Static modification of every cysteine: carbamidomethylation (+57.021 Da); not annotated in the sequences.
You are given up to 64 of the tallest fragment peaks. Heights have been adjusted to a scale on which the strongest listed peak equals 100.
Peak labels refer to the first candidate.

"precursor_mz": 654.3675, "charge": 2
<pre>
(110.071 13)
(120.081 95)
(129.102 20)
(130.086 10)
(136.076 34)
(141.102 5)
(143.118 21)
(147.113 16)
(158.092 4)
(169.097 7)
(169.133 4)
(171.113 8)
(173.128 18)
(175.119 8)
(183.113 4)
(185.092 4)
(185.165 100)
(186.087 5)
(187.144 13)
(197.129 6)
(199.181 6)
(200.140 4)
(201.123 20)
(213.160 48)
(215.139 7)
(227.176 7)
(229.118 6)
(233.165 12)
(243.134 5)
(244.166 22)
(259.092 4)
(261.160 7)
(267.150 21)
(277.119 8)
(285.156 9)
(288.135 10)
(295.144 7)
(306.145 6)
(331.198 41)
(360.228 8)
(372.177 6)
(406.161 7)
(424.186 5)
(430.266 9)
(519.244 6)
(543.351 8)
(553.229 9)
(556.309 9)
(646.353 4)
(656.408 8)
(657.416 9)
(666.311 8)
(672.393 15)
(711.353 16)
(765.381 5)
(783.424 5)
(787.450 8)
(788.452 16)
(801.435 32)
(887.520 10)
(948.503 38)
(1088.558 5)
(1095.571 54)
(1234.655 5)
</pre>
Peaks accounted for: 147.113: y1 +K; 244.166: y2 +P; 331.198: y3 +S; 430.266: y4 +V; 543.351: y5 +L; 672.393: y6 +E; 801.435: y7 +E; 948.503: y8 +F; 1095.571: y9 +F; 213.160: b2 +VI; 360.228: b3 +F; 765.381: b6 +FEE; 129.102: y1-H2O; 130.086: y1-NH3; 783.424: y7-H2O; 185.165: a2; 185.092: int SP; 215.139: int EL-CO; 233.165: int IF-CO; 243.134: int EL; 259.092: int EE; 261.160: int IF; 267.150: int FF-CO; 277.119: int FE; 295.144: int FF; 372.177: int EEL; 406.161: int FEE; 424.186: int FFE; 519.244: int FEEL; 553.229: int FFEE; 120.081: immonium F
Rank 1: VIFFEELVSPK
Certainty: 99%
Chemical formula: C64H98N12O17
Mass error: +2.4 ppm
Intensity explained: 67%
Order not fixed by the main ion series: V1-I2

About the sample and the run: Proteins were cut into peptides with trypsin. Instrument and fragmentation method: Orbitrap Exploris 480, HCD.